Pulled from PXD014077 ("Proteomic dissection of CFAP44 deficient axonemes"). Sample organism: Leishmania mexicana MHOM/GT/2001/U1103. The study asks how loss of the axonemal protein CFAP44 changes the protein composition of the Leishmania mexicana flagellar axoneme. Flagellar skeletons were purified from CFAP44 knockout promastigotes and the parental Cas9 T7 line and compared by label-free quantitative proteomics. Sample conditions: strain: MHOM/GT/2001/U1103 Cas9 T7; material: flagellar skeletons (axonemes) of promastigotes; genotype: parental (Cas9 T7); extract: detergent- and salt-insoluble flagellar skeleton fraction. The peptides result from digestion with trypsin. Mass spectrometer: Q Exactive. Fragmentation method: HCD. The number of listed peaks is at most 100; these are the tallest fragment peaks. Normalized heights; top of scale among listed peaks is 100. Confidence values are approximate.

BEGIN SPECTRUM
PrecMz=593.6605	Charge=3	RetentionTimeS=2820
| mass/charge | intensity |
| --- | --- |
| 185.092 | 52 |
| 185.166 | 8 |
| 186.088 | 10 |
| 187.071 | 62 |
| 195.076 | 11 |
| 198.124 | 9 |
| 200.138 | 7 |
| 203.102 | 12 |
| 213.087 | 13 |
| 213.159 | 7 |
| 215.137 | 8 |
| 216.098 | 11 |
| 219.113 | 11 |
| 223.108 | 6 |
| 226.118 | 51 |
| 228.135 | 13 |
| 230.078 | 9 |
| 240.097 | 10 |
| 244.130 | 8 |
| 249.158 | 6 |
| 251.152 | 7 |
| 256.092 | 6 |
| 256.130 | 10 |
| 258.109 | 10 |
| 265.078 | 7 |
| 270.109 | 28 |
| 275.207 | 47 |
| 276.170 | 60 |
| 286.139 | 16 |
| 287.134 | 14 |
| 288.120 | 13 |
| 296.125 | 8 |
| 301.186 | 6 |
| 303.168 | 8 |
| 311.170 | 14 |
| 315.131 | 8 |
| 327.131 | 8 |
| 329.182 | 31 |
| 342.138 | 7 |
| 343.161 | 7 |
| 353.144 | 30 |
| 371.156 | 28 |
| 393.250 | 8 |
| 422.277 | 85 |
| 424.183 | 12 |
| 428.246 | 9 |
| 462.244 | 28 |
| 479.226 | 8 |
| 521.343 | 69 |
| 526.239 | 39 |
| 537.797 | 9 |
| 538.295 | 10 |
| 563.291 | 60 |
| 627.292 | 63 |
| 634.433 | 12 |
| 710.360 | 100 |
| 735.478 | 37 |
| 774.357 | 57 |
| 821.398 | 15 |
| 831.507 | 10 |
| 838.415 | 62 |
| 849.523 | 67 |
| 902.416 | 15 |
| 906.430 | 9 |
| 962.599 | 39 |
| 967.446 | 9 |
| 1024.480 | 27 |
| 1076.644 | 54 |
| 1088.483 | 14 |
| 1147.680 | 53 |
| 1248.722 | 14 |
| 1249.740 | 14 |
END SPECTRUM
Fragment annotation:
422.28	y3
521.34	y4
849.52	y7
1076.64	y9
1147.68	y10
226.12	b3-18
275.21	y2
962.60	y8
735.48	y6
329.18	int(LNT)
270.11	int(GET-18)
311.17	int(LNT-18)
1248.72	y11
287.13	int(TAN)
288.12	int(GET)
634.43	y5
831.51	y7-18
428.25	int(NTIV)
244.13	b3
Match: GSVGETTANLNTIVFKK 99%
Modified residues: none
Matched intensity: 38%
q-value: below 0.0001
Organism: Leishmania mexicana
Observed mass: 1777.960 Da
Likely also present: VGEQFTGM(ox)FR (2+, m/z 594.28): b3 286.14, y5 627.29, y6 774.36, y7 902.42, y9 1088.48